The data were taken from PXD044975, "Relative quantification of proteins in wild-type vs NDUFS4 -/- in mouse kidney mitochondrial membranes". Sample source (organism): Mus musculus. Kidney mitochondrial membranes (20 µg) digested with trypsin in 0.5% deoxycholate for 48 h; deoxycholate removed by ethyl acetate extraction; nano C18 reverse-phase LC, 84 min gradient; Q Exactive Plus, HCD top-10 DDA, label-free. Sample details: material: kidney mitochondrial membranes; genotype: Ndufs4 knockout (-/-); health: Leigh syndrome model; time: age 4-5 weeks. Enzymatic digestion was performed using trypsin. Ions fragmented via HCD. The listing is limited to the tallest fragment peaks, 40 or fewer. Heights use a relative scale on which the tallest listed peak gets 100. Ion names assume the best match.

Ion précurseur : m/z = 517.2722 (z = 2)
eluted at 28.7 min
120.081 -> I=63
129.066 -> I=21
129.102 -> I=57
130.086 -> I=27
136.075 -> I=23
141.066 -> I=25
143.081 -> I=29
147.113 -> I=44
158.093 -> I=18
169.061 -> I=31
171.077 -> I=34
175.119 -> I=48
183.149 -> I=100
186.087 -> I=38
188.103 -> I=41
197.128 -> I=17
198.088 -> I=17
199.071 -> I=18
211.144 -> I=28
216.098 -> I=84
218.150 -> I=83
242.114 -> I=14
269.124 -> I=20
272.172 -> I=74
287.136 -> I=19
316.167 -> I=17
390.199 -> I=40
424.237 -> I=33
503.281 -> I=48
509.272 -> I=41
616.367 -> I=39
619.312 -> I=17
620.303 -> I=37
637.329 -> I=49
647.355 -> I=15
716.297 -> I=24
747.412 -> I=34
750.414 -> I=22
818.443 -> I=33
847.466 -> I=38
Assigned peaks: 147.113 [y1 +K] | 218.150 [y2 +A] | 390.199 [y4 +GD] | 503.281 [y5 +L] | 616.367 [y6 +L] | 747.412 [y7 +M] | 818.443 [y8 +A] | 216.098 [b2 +NT] | 287.136 [b3 +A] | 129.102 [y1-H2O] | 130.086 [y1-NH3] | 198.088 [b2-H2O] | 199.071 [b2-NH3] | 269.124 [b3-H2O] | 188.103 [a2] | 316.167 [internal AML]
Proposed peptides:
1. NTAMLLGDAK, probability 99%
Calculated monoisotopic mass: 1032.5274 Da | Precursor mass error: +2.4 ppm | Intensity explained: 43% | Protein: NAD(P) transhydrogenase, mitochondrial (Nnt, Q61941) | Termini: one end was not made by the enzyme